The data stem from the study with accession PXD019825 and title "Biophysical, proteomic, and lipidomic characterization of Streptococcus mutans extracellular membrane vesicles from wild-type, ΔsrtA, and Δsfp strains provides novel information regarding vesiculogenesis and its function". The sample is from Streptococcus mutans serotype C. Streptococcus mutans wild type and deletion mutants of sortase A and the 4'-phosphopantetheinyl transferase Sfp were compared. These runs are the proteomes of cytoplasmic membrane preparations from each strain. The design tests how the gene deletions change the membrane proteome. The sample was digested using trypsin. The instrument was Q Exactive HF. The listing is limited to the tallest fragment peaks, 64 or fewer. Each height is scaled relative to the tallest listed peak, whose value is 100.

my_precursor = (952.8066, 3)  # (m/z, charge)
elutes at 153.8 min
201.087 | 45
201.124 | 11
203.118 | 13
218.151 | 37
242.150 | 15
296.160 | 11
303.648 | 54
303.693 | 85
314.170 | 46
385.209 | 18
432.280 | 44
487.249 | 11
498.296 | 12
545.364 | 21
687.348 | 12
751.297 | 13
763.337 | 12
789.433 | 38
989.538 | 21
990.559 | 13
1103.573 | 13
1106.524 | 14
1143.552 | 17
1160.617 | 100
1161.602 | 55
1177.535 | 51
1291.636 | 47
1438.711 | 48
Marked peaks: 218.15 = y2 +AK; 432.28 = y4 +TI; 545.36 = y5 +I; 789.43 = y7 +ED; 989.54 = y9 +SL; 1103.57 = y10 +N; 1160.62 = y11 +G; 1291.64 = y12 +M; 1438.71 = y13 +F; 201.09 = b2 +EA; 314.17 = b3 +L; 498.30 = b5 +LA; 1177.54 = b11; 201.12 = y2-NH3; 296.16 = b3-H2O; 242.15 = int. LQ
Candidate peptides:
1) EALLANSYEDALQFMGNSLEDITIAK, probability 98%
Modifications: none
Calculated monoisotopic mass: 2855.3899 Da
Bond coverage: 13 of 25
Protein's organism: Streptococcus mutans
Observed mass: 2855.398 Da